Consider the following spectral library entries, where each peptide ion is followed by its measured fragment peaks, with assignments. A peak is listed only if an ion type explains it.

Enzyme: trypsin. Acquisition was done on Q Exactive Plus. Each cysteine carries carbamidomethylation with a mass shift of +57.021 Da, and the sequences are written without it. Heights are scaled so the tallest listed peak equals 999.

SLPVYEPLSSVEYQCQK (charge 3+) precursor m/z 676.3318
[147.113,67] [y1]
[169.133,227] [int. PV-CO]
[173.128,999] [a2]
[183.149,92] [int. LP-CO]
[197.127,128] [int. PV]
[201.123,294] [b2]
[211.144,71] [int. LP]
[258.144,85] [y2-NH3]
[275.101,79] [int. YE-H2O]
[293.112,62] [int. YE]
[360.191,75] [int. PVY]
[390.164,78] [int. YEP]
[435.201,265] [y3]
[489.230,393] [int. PVYE]
[546.230,121] [y4-NH3]
[563.259,113] [y4]
[586.286,236] [int. PVYEP]
[726.317,475] [y5]
[855.365,598] [y6]
[954.443,77] [y7]
[1128.494,107] [y9]
[1338.637,110] [y11]
Posterior probability: 0.99

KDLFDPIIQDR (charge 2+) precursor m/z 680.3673
[101.071,34] [immonium Q]
[120.081,142] [immonium F]
[175.119,272] [y1]
[201.124,42] [int. DL-CO]
[226.118,160] [b2-H2O]
[227.102,54] [b2-NH3]
[229.118,60] [int. DL]
[244.129,51] [b2]
[326.170,52] [int. DPI]
[339.200,39] [b3-H2O]
[357.215,48] [b3]
[504.281,36] [b4]
[619.306,197] [b5]
[741.424,999] [y6]
[856.445,208] [y7]
[1003.522,214] [y8]
[1116.597,188] [y9]
[1231.615,188] [y10]
Posterior probability: 0.99